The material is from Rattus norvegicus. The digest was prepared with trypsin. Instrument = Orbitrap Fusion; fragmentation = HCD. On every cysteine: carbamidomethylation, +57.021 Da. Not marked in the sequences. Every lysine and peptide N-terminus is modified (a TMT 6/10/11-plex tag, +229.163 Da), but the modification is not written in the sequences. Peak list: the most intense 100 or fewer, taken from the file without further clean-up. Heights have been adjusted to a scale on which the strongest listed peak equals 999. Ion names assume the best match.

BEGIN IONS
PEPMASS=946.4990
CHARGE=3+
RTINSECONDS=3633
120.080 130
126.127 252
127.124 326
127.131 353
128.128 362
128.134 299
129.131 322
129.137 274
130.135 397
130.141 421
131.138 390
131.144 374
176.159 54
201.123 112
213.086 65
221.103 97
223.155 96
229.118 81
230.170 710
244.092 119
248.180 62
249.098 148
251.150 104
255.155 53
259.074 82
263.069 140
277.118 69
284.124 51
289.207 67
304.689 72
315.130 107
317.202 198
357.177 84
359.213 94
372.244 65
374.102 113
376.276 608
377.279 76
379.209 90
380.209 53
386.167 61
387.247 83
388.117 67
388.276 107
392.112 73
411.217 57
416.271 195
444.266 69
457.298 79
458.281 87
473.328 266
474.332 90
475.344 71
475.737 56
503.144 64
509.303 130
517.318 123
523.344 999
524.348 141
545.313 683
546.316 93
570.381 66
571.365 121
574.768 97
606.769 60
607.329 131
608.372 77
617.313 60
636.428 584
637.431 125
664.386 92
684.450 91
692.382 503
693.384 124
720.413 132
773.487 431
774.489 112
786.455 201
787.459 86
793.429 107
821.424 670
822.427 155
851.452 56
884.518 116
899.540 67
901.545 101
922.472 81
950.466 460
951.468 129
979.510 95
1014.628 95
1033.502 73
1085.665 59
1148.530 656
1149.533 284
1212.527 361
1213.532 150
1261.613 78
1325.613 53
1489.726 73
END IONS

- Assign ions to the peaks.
  376.276 (y1) | 523.344 (y2) | 636.428 (y3) | 773.487 (y4) | 387.247 (y4^2+) | 901.545 (y5) | 1014.628 (y6) | 1085.665 (y7) | 317.202 (b1) | 416.271 (b2) | 545.313 (b3) | 692.382 (b4) | 821.424 (b5) | 950.466 (b6) | 1212.527 (b8) | 1325.613 (b9) | 884.518 (y5-NH3) | 1033.502 (b7-CH4SO) | 1148.530 (b8-CH4SO) | 1261.613 (b9-CH4SO) | 1489.726 (b11-CH4SO) | 289.207 (a1) | 388.276 (a2) | 517.318 (a3) | 664.386 (a4) | 793.429 (a5) | 922.472 (a6) | 201.123 (internal VE-CO) | 223.155 (internal HL-CO) | 229.118 (internal VE) | 244.092 (internal DQ) | 251.150 (internal HL) | 263.069 (internal M[+15.9949]D) | 277.118 (internal EF) | 315.130 (internal DQA) | 357.177 (internal LDQ) | 374.102 (internal EM[+15.9949]D-H2O) | 379.209 (internal LQH) | 386.167 (internal DQAA) | 392.112 (internal EM[+15.9949]D) | 120.080 (Imm-F) | 230.170 (intact tag) | 126.127 (tag reporter) | 127.124 (tag reporter) | 127.131 (tag reporter) | 128.128 (tag reporter) | 128.134 (tag reporter) | 129.131 (tag reporter) | 129.137 (tag reporter) | 130.135 (tag reporter) | 130.141 (tag reporter) | 131.138 (tag reporter) | 131.144 (tag reporter) | 377.279 (y1 isotope) | 524.348 (y2 isotope) | 546.316 (b3 isotope) | 637.431 (y3 isotope) | 693.384 (b4 isotope) | 774.489 (y4 isotope) | 822.427 (b5 isotope) | 951.468 (b6 isotope) | 1149.533 (b8-CH4SO isotope) | 1213.532 (b8 isotope)

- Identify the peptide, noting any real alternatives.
  SVEFEEM[+15.9949]DILDQAALQHLFK (prob. 0.99)

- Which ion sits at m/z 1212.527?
  m/z 1212.527 is b8: the first 8 residues (SVEFEEMD), charge 1+.